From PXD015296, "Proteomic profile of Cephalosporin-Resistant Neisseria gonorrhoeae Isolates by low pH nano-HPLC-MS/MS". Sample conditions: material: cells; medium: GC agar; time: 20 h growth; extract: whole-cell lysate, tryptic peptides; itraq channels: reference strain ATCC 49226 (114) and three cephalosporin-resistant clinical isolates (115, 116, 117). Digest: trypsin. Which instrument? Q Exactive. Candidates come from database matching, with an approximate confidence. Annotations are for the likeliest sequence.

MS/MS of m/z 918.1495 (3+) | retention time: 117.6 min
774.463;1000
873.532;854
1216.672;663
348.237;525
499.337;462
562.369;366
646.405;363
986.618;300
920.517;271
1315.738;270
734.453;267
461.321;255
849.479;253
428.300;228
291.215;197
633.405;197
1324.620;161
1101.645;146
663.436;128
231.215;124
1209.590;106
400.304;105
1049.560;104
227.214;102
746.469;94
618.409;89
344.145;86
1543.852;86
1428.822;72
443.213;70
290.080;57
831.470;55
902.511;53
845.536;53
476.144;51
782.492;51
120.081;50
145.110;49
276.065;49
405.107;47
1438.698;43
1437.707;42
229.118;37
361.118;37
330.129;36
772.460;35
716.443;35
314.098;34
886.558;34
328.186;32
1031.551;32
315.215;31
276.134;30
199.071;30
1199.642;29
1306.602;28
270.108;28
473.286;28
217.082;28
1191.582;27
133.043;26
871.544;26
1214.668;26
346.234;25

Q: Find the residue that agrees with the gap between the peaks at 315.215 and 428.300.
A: It works out to 113.085, which fits leucine or isoleucine (L/I) (residue mass 113.084).

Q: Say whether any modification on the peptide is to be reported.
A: Yes. Modification entry: an iTRAQ 4-plex tag on the N-terminus, carbamidomethylation on C14 and an iTRAQ 4-plex tag on K23.

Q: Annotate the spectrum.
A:
| m/z | ion |
|---|---|
| 120.08 | immonium F |
| 133.04 | immonium C(cam) |
| 145.11 | tag ion |
| 199.07 | int. DT-H2O |
| 217.08 | int. DT |
| 229.12 | int. ID |
| 276.07 | int. DC[Carbamidomethyl] |
| 276.13 | int. FQ |
| 290.08 | int. C[Carbamidomethyl]E |
| 291.22 | y1 |
| 315.22 | b2 |
| 328.19 | int. VID |
| 330.13 | int. DDV |
| 344.15 | int. IDD |
| 348.24 | y2 |
| 361.12 | int. C[Carbamidomethyl]EA |
| 400.30 | a3 |
| 405.11 | int. DC[Carbamidomethyl]E |
| 428.30 | b3 |
| 443.21 | int. VIDD |
| 461.32 | y3 |
| 476.14 | int. DC[Carbamidomethyl]EA |
| 499.34 | b4 |
| 562.37 | y4 |
| 618.41 | a5 |
| 633.41 | y5 |
| 646.41 | b5 |
| 716.44 | y6-H2O |
| 734.45 | y6 |
| 746.47 | a6 |
| 774.46 | b6 |
| 831.47 | y7-H2O |
| 845.54 | a7 |
| 849.48 | y7 |
| 873.53 | b7 |
| 902.51 | y8-H2O |
| 920.52 | y8 |
| 986.62 | b8 |
| 1031.55 | y9-H2O |
| 1049.56 | y9 |
| 1101.65 | b9 |
| 1191.58 | y10-H2O |
| 1199.64 | b10-NH3 |
| 1209.59 | y10 |
| 1216.67 | b10 |
| 1306.60 | y11-H2O |
| 1315.74 | b11 |
| 1324.62 | y11 |
| 1428.82 | b12 |
| 1437.71 | y12 |
| 1543.85 | b13 |

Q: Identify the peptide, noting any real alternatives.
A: [iTRAQ4plex]-LGLAFQVIDDVLDC[Carbamidomethyl]EADTATLGK[iTRAQ4plex]
Assignment confidence: 99%
Could also be: n/a

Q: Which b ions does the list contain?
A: b2, b3, b4, b5, b6, b7, b8, b9, b10, b11, b12 and b13.

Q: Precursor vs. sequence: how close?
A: theoretical_mz=918.1488; error=+0.8 ppm.

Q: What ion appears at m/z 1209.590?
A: Peak at m/z 1209.590, assigned y10: the last 10 residues (CEADTATLGK), charge 1+.

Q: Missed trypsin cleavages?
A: None.